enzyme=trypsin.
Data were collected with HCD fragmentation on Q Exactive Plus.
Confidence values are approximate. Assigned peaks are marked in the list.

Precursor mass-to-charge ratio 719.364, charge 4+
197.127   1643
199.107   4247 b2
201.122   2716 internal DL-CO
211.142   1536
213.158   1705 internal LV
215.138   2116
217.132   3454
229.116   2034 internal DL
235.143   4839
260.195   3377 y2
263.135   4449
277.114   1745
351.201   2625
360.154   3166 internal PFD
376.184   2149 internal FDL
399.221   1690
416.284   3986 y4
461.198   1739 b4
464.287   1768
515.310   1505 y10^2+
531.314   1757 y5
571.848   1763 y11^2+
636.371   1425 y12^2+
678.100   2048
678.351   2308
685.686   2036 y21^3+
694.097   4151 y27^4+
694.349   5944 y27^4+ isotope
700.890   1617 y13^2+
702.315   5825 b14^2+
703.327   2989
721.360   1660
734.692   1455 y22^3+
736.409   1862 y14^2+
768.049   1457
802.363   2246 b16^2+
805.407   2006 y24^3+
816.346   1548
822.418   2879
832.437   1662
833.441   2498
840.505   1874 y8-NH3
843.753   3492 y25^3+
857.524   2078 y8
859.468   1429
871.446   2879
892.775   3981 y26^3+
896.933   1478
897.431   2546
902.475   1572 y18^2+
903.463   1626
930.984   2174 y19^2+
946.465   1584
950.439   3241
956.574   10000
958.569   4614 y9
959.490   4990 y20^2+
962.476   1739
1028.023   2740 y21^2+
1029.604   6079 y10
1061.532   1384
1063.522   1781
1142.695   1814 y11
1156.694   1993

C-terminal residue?
K, lysine.

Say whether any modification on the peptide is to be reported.
Yes, it is modified: oxidation on M7 and deamidation on N24.

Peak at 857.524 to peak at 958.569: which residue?
gap=101.045; residue=threonine (T); residue mass=101.048

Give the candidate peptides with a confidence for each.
{"TPFDLVM(ox)HGGSGSTAEEIATAVRN(deam)GVIK": "95%"}